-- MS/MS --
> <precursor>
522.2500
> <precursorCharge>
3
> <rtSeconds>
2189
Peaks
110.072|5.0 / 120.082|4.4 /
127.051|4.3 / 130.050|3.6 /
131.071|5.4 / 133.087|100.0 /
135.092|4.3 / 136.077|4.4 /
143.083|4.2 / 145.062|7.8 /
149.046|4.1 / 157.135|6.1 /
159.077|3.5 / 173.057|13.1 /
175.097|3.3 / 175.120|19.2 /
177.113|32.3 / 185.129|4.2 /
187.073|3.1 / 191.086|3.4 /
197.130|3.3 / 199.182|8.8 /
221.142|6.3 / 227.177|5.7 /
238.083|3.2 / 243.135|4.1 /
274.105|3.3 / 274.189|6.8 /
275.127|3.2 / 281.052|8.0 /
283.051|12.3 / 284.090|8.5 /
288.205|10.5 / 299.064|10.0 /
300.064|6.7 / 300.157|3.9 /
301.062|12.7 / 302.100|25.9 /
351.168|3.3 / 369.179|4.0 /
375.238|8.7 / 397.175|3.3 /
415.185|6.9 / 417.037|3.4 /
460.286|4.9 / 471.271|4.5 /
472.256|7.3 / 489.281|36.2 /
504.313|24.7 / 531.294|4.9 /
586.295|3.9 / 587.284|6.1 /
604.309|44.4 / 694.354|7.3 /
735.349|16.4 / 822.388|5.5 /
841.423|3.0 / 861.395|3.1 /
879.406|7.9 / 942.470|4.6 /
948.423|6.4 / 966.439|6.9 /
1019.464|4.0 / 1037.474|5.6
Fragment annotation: y1 +R = 175.120 | y2 +V = 274.189 | y3 +T = 375.238 | y4 +N = 489.281 | y5 +D = 604.309 | y6 +M = 735.349 | y7 +S = 822.388 | y8 +G = 879.406 | y9 +S = 966.439 | y10 +A = 1037.474 | b2 +DG = 173.057 | b3 +E = 302.100 | b4 +I = 415.185 | y4-H2O = 471.271 | y4-NH3 = 472.256 | y5-H2O = 586.295 | y5-NH3 = 587.284 | y8-H2O = 861.395 | y9-H2O = 948.423 | y10-H2O = 1019.464 | b3-H2O = 284.090 | b4-H2O = 397.175 | a2 = 145.062 | a3 = 274.105 | LA-CO internal = 157.135 | AS internal = 159.077 | LA internal = 185.129 | GE internal = 187.073 | IL-CO internal = 199.182 | IL internal = 227.177 | EI internal = 243.135 | GEI internal = 300.157
Assignment: DGEILASGSMDNTVR
Assignment confidence: 99%
Modifications: none; Theoretical neutral mass: 1563.7199 Da; Precursor mass error: +5.3 ppm; Protein's organism: Homo sapiens; Residues whose order the peaks leave open: D1-G2

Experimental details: The sample comes from Homo sapiens. The proteins underwent trypsin digestion. Which fragmentation method? HCD.